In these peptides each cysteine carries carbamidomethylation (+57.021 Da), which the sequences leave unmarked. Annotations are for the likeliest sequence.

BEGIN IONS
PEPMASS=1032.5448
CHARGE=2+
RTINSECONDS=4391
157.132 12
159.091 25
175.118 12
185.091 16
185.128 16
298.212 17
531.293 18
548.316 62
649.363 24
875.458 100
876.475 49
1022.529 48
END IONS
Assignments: a2 (157.132), Imm-W (159.091), y1 (175.118), b2 (185.128), b3 (298.212), y4-NH3 (531.293), y4 (548.316), y5 (649.363), y7 (875.458), y8 (1022.529)
Matches: {"ALLWTTENLFPETPYLR": "90%"}
Theoretical neutral mass: 2063.0728 Da | Precursor error: +1.1 ppm | Matched intensity: 84% | Bond coverage: 7 of 16 | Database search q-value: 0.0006 | Protein match: Collagen alpha-5(VI) chain (COL6A5, A8TX70) | Neutral mass: 2063.075 Da | Residues whose order the peaks leave open: A1-L2, W4-L9, P11-E12, P14-L16

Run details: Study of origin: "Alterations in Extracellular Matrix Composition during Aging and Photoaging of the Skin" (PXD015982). Biological source: Homo sapiens. Conditions of this sample: material: skin, inner arm (sun-protected). Protease used: trypsin. MS/MS acquired on LTQ Orbitrap Velos.